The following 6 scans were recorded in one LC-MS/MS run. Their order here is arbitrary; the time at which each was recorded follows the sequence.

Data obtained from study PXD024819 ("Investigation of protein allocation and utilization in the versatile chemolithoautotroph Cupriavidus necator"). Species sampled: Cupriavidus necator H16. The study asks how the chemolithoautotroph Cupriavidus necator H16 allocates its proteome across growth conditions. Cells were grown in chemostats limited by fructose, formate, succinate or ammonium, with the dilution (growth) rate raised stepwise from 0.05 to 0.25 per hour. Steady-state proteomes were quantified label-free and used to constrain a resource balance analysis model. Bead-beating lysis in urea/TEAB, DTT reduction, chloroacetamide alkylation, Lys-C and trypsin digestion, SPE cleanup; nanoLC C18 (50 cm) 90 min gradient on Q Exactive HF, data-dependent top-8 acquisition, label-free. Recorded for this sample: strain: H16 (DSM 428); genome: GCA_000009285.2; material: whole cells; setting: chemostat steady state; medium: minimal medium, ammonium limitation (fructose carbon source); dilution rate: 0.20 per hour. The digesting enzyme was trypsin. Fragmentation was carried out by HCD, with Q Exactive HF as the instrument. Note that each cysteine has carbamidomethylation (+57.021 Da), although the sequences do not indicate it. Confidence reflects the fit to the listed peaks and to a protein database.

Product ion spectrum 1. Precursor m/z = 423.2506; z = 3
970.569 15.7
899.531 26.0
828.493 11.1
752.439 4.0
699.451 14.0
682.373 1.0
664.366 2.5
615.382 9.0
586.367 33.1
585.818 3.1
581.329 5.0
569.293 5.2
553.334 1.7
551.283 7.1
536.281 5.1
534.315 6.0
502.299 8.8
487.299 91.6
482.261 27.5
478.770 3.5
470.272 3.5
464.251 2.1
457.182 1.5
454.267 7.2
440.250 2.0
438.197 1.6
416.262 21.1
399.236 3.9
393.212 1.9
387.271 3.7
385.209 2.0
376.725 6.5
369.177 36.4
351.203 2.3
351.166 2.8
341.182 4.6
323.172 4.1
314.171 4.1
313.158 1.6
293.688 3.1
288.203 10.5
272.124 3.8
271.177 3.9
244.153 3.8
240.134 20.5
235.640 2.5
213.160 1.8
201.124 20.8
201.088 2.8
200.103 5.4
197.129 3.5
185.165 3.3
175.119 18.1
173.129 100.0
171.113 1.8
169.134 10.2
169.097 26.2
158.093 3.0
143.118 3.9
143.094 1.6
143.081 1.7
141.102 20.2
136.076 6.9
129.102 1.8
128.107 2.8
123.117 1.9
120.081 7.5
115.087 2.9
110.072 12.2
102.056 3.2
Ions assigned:
y1 +R	175.119
y2 +L	288.203
y3 +Q	416.262
y4 +A	487.299
y4^2+	244.153
y5 +V	586.367
y5^2+	293.688
y6 +L	699.451
y7 +E	828.493
y8 +A	899.531
y9 +A	970.569
y10^2+ +P	534.315
b2 +SL	201.124
b5 +PAA	440.250
b6 +E	569.293
b7 +L	682.373
y1-NH3	158.093
y2-NH3	271.177
y3-NH3	399.236
y4-NH3	470.272
y4-NH3^2+	235.640
b4-H2O	351.203
b6-H2O	551.283
b7-H2O	664.366
a2	173.129
AA-CO internal	115.087
PA-CO internal	141.102
AA internal	143.081
VA-CO internal	143.118
PA internal	169.097
VA internal	171.113
LV-CO internal	185.165
AQ internal	200.103
AE internal	201.088
LV internal	213.160
PAA internal	240.134
AAE internal	272.124
AEL internal	314.171
PAAE internal	369.177
AAEL internal	385.209
PAAEL internal	482.261
PAAELV internal	581.329
immonium E	102.056
Match: SLPAAELVAQLR [almost certain, 99%]
Recorded at 51.6 min

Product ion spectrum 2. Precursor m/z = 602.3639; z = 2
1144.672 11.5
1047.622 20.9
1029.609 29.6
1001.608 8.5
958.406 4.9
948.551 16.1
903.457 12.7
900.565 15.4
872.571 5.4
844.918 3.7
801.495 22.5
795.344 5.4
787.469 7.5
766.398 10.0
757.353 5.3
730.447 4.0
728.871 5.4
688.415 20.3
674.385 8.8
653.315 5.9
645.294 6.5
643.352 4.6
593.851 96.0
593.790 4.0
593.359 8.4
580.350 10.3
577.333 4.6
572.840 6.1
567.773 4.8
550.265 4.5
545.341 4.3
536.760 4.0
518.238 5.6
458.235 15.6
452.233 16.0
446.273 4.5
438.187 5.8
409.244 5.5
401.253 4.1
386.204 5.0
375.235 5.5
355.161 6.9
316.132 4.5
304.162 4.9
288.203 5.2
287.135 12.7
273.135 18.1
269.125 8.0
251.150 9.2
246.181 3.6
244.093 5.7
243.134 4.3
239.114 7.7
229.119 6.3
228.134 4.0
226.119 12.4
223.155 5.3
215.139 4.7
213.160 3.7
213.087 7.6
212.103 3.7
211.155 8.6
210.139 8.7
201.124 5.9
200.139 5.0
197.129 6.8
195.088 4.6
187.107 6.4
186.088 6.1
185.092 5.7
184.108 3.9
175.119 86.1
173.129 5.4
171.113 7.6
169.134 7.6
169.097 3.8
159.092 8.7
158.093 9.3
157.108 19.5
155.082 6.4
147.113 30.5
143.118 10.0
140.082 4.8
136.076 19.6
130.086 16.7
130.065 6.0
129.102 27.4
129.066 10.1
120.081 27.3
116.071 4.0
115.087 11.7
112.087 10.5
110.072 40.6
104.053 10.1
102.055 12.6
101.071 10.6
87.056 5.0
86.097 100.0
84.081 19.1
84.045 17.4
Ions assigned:
y1 +R	175.119
y2 +E	304.162
y6	730.447
y8 +FA	948.551
y9 +V	1047.622
b6	688.415
b7 +L	801.495
b7^2+	401.253
b8 +V	900.565
b9 +E	1029.609
y1-H2O	157.108
y1-NH3	158.093
y2-NH3	287.135
y3-NH3	386.204
a8	872.571
a9	1001.608
p-H2O^2+	593.359
p-NH3^2+	593.851
TI-H2O internal	197.129
VE-CO internal	201.124
LV internal	213.160
TI internal	215.139
VE internal	229.119
immonium E-H2O	84.045
immonium L/I	86.097
immonium E	102.055
immonium R-NH3	112.087
immonium F	120.081
Match: RVFATILVER [almost certain, 99%]
Recorded at 37.1 min

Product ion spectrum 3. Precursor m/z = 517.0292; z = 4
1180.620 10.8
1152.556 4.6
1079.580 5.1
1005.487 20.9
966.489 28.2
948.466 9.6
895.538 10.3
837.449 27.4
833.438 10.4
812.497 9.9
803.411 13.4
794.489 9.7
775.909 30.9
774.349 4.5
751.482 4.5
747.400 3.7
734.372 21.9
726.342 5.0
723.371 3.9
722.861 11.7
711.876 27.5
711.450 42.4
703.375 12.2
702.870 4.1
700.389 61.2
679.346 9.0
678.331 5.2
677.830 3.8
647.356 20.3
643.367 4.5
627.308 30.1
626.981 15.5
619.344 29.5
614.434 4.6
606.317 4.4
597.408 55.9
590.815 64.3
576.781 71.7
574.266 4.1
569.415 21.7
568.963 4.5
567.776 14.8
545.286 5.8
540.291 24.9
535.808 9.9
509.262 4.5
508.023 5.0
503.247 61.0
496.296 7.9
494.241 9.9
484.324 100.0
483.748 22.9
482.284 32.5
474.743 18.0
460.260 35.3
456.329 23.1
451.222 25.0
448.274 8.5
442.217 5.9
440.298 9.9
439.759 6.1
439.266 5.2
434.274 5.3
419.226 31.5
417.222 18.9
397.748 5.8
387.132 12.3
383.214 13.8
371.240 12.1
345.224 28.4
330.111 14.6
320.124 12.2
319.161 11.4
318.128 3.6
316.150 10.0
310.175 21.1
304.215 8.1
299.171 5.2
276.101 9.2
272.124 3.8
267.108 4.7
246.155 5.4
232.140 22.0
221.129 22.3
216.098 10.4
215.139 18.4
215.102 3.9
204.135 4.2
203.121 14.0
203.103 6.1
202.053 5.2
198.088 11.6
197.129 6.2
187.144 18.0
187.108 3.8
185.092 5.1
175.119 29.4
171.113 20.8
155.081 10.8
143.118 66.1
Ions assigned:
y1 +R	175.119
y2 +G	232.140
y3 +L	345.224
y4 +H	482.284
y5 +H	619.344
y5^2+	310.175
y6 +D	734.372
y7 +V	833.438
y7^2+	417.222
y8 +D	948.466
y9 +G	1005.487
y9^2+	503.247
y10 +F	1152.556
y10^2+	576.781
y11^2+ +T	627.308
y12^2+ +T	677.830
b3 +RLT	371.240
b4 +L	484.324
b5 +I	597.408
b6 +N	711.450
b7 +T	812.497
y9-H2O^2+	494.241
y10-H2O^2+	567.776
y13-NH3^2+	726.342
b7-H2O	794.489
b7-H2O^2+	397.748
b8-H2O	895.538
b8-H2O^2+	448.274
a4	456.329
a5	569.415
TT-H2O internal	185.092
DV-CO internal	187.108
LT-CO internal	187.144
LT-H2O internal	197.129
NT-H2O internal	198.088
TT internal	203.103
DV internal	215.102
LT internal	215.139
NT internal	216.098
GDV internal	272.124
FGD internal	320.124
y12^2+ isotope	678.331
Match: RLTLINTTFGDVDHHLGR [almost certain, 99%]
Apparently also in the isolation window: GLQAM(ox)GAEITIEHGFIHAR [z=4] - b2 171.113, y2 246.155, b3 299.171, y3 383.214, y4 496.296, b6 574.266, y5 643.367, y6 700.389, b8 774.349, y7 837.449, y8 966.489, y9 1079.580, y10 1180.620
Recorded at 38.0 min

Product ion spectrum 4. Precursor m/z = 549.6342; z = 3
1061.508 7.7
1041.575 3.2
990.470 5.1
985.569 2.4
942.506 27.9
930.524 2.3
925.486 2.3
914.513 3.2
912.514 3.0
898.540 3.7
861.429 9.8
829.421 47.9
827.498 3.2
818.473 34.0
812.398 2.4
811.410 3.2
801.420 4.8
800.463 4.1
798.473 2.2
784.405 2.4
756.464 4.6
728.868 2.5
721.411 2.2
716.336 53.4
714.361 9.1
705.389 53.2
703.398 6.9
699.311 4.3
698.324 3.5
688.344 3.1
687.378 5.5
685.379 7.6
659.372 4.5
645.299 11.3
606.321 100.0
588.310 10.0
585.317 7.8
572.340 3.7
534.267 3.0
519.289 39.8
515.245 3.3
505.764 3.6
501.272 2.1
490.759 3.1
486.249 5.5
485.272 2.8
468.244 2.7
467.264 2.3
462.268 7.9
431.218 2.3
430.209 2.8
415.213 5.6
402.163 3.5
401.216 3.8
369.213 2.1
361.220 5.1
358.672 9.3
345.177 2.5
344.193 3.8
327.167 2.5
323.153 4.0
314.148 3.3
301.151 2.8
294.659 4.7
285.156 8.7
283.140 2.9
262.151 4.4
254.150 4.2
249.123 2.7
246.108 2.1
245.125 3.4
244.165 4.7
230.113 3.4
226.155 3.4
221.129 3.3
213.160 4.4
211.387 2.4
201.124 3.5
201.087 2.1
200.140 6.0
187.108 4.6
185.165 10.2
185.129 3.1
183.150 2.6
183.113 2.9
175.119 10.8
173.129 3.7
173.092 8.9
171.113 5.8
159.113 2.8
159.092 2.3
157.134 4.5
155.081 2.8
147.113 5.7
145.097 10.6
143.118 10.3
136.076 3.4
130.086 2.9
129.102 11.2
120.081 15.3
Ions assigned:
y1 +R	175.119
y2 +S	262.151
y3 +V	361.220
y4 +T	462.268
y5 +G	519.289
y6 +S	606.321
y7 +V	705.389
y8 +L	818.473
b3 +KWD	430.209
b5 +SQ	645.299
b5^2+	323.153
b6 +A	716.336
b6^2+	358.672
b7 +I	829.421
b7^2+	415.213
b8 +L	942.506
b9 +V	1041.575
y2-NH3	245.125
y3-NH3	344.193
y6-H2O	588.310
y6-H2O^2+	294.659
y7-H2O	687.378
y8-H2O	800.463
y10-NH3	985.569
b5-H2O^2+	314.148
b6-H2O	698.324
b6-NH3	699.311
b7-H2O	811.410
b7-NH3	812.398
b8-NH3	925.486
a6	688.344
a7	801.420
a8	914.513
AI-CO internal	157.134
VS-CO internal	159.113
TV-CO internal	173.129
TV-H2O internal	183.113
AI internal	185.129
LV-CO internal	185.165
VS internal	187.108
TV internal	201.124
LV internal	213.160
SGT internal	246.108
VSGT internal	345.177
DSQA internal	402.163
immonium W	159.092
Match: KWDSQAILVSGTVSR [almost certain, 99%]
Recorded at 37.1 min

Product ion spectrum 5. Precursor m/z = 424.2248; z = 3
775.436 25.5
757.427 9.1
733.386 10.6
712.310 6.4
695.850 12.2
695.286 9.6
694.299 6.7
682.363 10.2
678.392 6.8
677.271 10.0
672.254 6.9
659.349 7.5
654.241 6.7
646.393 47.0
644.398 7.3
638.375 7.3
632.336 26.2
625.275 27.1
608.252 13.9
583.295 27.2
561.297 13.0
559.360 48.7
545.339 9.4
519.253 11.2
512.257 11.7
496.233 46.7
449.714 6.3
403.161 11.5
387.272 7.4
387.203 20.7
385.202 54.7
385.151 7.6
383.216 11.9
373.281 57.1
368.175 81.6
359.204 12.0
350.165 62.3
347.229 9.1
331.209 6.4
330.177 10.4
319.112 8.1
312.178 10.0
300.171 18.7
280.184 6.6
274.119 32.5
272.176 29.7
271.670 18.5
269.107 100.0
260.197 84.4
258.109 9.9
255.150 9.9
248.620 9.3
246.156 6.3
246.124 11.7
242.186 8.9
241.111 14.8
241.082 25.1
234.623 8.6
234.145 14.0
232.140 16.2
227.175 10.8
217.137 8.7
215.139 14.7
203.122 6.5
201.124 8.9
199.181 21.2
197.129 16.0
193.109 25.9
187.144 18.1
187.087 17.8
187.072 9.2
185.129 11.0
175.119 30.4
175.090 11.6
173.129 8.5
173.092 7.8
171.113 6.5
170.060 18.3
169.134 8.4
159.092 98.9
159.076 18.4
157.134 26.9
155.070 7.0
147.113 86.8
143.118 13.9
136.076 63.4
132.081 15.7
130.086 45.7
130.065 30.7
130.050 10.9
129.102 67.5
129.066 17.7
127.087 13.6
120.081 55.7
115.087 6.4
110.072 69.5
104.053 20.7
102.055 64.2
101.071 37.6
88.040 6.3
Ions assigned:
y1 +K	147.113
y2 +L	260.197
y3 +L	373.281
y3^2+	187.144
y4 +W	559.360
y4^2+	280.184
y5 +S	646.393
y6 +E	775.436
b2 +HM	269.107
b3 +V	368.175
b4 +Q	496.233
b4^2+	248.620
b5 +E	625.275
b6 +S	712.310
y1-H2O	129.102
y1-NH3	130.086
y2-H2O	242.186
y4-NH3^2+	271.670
y6-H2O	757.427
b3-H2O	350.165
b5-NH3	608.252
b6-H2O	694.299
b6-NH3	695.286
a2	241.111
LL-CO internal	199.181
LL internal	227.175
SW-CO internal	246.124
QE internal	258.109
WL-CO internal	272.176
SW internal	274.119
WL internal	300.171
ESW-H2O internal	385.151
SWL internal	387.203
ESW internal	403.161
immonium Q	101.071
immonium E	102.055
immonium M	104.053
immonium H	110.072
immonium W	159.092
Match: HMVQESWLLK [almost certain, 99%]
Recorded at 36.9 min

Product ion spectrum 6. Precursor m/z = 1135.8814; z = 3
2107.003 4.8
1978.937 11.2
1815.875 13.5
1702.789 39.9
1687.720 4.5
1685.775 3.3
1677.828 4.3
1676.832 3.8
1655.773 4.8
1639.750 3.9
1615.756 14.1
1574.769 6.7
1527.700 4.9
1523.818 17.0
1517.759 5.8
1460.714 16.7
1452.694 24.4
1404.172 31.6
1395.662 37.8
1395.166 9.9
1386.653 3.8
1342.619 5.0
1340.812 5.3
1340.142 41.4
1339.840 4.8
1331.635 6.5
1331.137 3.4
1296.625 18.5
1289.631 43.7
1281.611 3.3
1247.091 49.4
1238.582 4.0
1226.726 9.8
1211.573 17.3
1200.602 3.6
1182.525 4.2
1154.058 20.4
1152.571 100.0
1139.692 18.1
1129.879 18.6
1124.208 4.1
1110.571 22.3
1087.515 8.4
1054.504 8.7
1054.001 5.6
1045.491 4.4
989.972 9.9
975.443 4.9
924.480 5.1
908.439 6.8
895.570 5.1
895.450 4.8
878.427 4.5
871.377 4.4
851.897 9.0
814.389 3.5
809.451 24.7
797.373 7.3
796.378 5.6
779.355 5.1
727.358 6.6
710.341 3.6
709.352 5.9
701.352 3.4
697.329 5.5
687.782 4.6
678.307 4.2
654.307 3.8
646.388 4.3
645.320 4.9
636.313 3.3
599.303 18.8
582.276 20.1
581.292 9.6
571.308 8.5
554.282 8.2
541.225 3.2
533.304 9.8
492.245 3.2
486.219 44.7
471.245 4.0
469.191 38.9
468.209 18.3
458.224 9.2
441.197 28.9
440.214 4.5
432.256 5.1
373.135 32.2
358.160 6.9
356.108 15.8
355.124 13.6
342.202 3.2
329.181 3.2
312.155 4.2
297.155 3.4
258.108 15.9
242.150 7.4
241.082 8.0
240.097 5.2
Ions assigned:
y4	432.256
y5 +T	533.304
y6 +I	646.388
y7 +Y	809.451
y8 +D	924.480
y10 +PM	1152.571
y11 +H	1289.631
y11^2+	645.320
y12 +Y	1452.694
y13 +Y	1615.756
y14 +S	1702.789
y14^2+	851.897
y15 +I	1815.875
y15^2+	908.439
y16 +Y	1978.937
y16^2+	989.972
y17 +Q	2107.003
y17^2+	1054.001
y19^2+ +SL	1154.058
y20^2+ +D	1211.573
y21^2+ +A	1247.091
y22^2+ +V	1296.625
y23^2+ +S	1340.142
y24^2+ +Q	1404.172
y25^2+ +I	1460.714
y27^2+ +DL	1574.769
b2 +QE	258.108
b3 +D	373.135
b4 +L	486.219
b5 +I	599.303
b6 +Q	727.358
b7 +S	814.389
y11-H2O^2+	636.313
y14-NH3	1685.775
y17-NH3^2+	1045.491
y21-NH3^2+	1238.582
y23-H2O^2+	1331.137
y23-NH3^2+	1331.635
y24-H2O^2+	1395.166
y24-NH3^2+	1395.662
b2-H2O	240.097
b2-NH3	241.082
b3-H2O	355.124
b3-NH3	356.108
b4-H2O	468.209
b4-NH3	469.191
b5-H2O	581.292
b5-NH3	582.276
b6-H2O	709.352
b6-NH3	710.341
b7-H2O	796.378
b7-NH3	797.373
b8-H2O	895.450
a4	458.224
a5	571.308
p-H2O^3+	1129.879
IQ internal	242.150
IQS internal	329.181
DLI internal	342.202
EDL internal	358.160
EDLI internal	471.245
SLQY internal	492.245
y17^2+ isotope	1054.504
Match: QEDLIQSVADSLQYISYYHPMDYITSLGR [almost certain, 99%]
Recorded at 77.3 min